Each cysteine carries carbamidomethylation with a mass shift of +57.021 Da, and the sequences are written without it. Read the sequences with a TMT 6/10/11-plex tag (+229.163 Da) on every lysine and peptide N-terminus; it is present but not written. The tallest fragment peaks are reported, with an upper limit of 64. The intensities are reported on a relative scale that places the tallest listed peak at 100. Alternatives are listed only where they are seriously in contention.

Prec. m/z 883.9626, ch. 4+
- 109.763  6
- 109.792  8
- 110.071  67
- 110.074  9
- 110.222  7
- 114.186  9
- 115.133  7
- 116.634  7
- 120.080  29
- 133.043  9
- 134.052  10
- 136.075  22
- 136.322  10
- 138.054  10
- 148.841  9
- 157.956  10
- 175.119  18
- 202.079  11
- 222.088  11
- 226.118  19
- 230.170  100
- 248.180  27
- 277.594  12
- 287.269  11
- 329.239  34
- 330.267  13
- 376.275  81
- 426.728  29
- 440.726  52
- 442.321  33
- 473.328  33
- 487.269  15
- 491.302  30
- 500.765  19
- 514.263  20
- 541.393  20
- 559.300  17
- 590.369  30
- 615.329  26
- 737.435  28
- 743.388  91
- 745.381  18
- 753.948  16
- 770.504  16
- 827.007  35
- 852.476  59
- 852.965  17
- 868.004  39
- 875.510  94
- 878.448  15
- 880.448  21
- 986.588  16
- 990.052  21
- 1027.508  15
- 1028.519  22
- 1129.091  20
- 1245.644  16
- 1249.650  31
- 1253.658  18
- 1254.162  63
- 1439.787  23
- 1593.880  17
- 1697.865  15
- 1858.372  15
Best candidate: QEQQHFPSLDDKPQFPGASAEFVDK
Posterior probability: 90%
Calculated mass: 3531.8243 Da
Precursor error: -0.8 ppm
Intensity explained: 42%
Protein: 2-oxoisovalerate dehydrogenase subunit alpha (TMEM91, A0ABI7XAC1)
Protein's organism: Felis catus
Measured neutral mass: 3531.821 Da
Order not shown by the fragments: Q1-E2, P7-D11, K12-F15, P16-E21
Fragment ions:
- 109.763  6 "?"
- 109.792  8 "?"
- 110.071  67 "immonium H"
- 110.074  9 "?"
- 110.222  7 "?"
- 114.186  9 "?"
- 115.133  7 "?"
- 116.634  7 "?"
- 120.080  29 "immonium F"
- 133.043  9 "?"
- 134.052  10 "?"
- 136.075  22 "?"
- 136.322  10 "?"
- 138.054  10 "?"
- 148.841  9 "?"
- 157.956  10 "?"
- 175.119  18 "?"
- 202.079  11 "?"
- 222.088  11 "?"
- 226.118  19 "int PGA"
- 230.170  100 "intact tag"
- 248.180  27 "?"
- 277.594  12 "?"
- 287.269  11 "?"
- 329.239  34 "?"
- 330.267  13 "?"
- 376.275  81 "y1"
- 426.728  29 "?"
- 440.726  52 "b5^2"
- 442.321  33 "?"
- 473.328  33 "?"
- 487.269  15 "b2"
- 491.302  30 "y2"
- 500.765  19 "?"
- 514.263  20 "b6^2"
- 541.393  20 "?"
- 559.300  17 "?"
- 590.369  30 "y3"
- 615.329  26 "b3"
- 737.435  28 "y4"
- 743.388  91 "b4"
- 745.381  18 "?"
- 753.948  16 "?"
- 770.504  16 "?"
- 827.007  35 "?"
- 852.476  59 "?"
- 852.965  17 "?"
- 868.004  39 "?"
- 875.510  94 "?"
- 878.448  15 "?"
- 880.448  21 "b5"
- 986.588  16 "?"
- 990.052  21 "y14^2"
- 1027.508  15 "b6"
- 1028.519  22 "?"
- 1129.091  20 "?"
- 1245.644  16 "?"
- 1249.650  31 "y10"
- 1253.658  18 "y19^2"
- 1254.162  63 "?"
- 1439.787  23 "?"
- 1593.880  17 "?"
- 1697.865  15 "?"
- 1858.372  15 "?"

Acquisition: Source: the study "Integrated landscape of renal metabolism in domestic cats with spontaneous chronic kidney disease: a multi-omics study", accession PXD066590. The material is from Felis catus. Conditions of this sample: material: kidney cortex. Proteins were cut into peptides with trypsin. What were the spectra measured on? Orbitrap Fusion Lumos.